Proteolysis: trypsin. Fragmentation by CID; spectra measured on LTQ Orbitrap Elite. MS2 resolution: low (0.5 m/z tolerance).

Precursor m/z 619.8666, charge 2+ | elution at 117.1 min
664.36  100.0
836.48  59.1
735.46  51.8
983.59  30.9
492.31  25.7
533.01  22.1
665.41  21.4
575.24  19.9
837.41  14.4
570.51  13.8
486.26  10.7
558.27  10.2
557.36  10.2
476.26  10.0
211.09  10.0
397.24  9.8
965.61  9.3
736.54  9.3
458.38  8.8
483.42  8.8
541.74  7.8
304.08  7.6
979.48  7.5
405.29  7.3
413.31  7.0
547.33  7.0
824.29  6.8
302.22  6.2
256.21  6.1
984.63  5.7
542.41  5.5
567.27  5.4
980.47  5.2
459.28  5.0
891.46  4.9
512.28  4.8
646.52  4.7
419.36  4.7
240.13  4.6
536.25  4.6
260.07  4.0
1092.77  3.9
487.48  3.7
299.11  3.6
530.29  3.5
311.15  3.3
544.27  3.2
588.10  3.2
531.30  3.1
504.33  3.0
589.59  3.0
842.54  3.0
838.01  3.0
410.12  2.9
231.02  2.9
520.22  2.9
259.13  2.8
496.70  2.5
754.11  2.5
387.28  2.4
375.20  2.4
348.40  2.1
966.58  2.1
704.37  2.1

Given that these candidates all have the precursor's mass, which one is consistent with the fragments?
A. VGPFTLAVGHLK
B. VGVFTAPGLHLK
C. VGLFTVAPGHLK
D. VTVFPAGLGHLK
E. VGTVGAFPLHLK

B, namely VGVFTAPGLHLK.

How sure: firm, 99%
Assigned peaks: y2 at 260.07; y3 at 397.24; y5 at 567.27; y6 at 664.36; y7 at 735.46; y8 at 836.48; y9 at 983.59; y11++ at 570.51; b3 at 256.21; b5 at 504.33; b6 at 575.24; b9 at 842.54; b10 at 979.48; y9-H2O at 965.61; y9-H2O++ at 483.42; y10-H2O++ at 533.01; b5-H2O at 486.26; b6-H2O at 557.36; b6-NH3 at 558.27; a4 at 375.20; a5 at 476.26; y4-H2O or y9++ at 492.31; y6 iso1 at 665.41; y7 iso1 at 736.54; y8 iso1 at 837.41; b10 iso1 at 980.47; y9 iso1 at 984.63